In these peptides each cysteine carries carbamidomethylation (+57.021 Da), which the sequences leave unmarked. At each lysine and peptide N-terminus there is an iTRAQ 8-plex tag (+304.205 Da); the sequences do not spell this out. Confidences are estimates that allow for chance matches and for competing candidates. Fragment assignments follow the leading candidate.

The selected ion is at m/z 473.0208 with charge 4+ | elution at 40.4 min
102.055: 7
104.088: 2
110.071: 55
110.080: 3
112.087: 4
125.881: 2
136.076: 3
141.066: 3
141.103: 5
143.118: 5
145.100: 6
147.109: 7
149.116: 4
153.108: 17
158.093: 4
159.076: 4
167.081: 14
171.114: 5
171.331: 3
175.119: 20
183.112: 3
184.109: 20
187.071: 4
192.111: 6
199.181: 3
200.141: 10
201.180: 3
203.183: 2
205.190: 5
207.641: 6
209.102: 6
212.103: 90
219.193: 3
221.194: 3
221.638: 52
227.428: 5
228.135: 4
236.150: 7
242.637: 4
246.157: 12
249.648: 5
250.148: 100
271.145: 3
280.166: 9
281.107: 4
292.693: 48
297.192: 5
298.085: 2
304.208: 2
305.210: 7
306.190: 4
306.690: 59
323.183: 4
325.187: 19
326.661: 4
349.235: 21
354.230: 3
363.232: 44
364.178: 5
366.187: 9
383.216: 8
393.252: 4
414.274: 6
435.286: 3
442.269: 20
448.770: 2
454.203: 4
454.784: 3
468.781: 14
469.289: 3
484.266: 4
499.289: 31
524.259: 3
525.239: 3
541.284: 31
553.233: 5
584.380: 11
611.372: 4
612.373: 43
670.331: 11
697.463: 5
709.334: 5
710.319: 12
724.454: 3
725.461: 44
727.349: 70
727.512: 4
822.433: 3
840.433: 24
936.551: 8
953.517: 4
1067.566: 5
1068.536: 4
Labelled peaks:
  175.119 y1
  246.157 y2
  383.216 y3
  192.111 y3^2
  484.266 y4
  242.637 y4^2
  541.284 y5
  271.145 y5^2
  670.331 y6
  727.349 y7
  364.178 y7^2
  840.433 y8
  953.517 y9
  1067.566 y10
  442.269 b1
  221.638 b1^2
  499.289 b2
  250.148 b2^2
  612.373 b3
  306.690 b3^2
  725.461 b4
  363.232 b4^2
  936.551 b6
  468.781 b6^2
  158.093 y1-17
  366.187 y3-17
  524.259 y5-17
  326.661 y6-18^2
  709.334 y7-18
  710.319 y7-17
  822.433 y8-18
  354.230 b4-18^2
  414.274 a1
  584.380 a3
  697.463 a4
  141.066 int. GT-18
  143.118 int. GL-28
  159.076 int. GT
  171.114 int. GL
  184.109 int. PN-28
  187.071 int. GE
  200.141 int. NL-28
  209.102 int. HA
  212.103 int. PN
  228.135 int. NL
  325.187 int. IPN
  102.055 E immonium
  110.071 H immonium
  112.087 R-17 immonium
  305.210 tag ion
Top candidate: HGLIPNLLGEGTHAR - very high
Chemical formula: C76[13C]7H137N26[15N]O23; Monoisotopic mass: 1888.0586 Da; Explained intensity: 79%; Species: Capra hircus; Stretches of unproven order: none

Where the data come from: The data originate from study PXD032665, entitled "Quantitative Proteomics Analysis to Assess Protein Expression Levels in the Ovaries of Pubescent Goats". The sample derives from Capra hircus. Conditions of this sample: strain: Anhui white goat; material: ovary; itraq mix: prepubertal and pubertal ovaries. The digest was prepared with trypsin. Mass spectrometer: Q Exactive HF.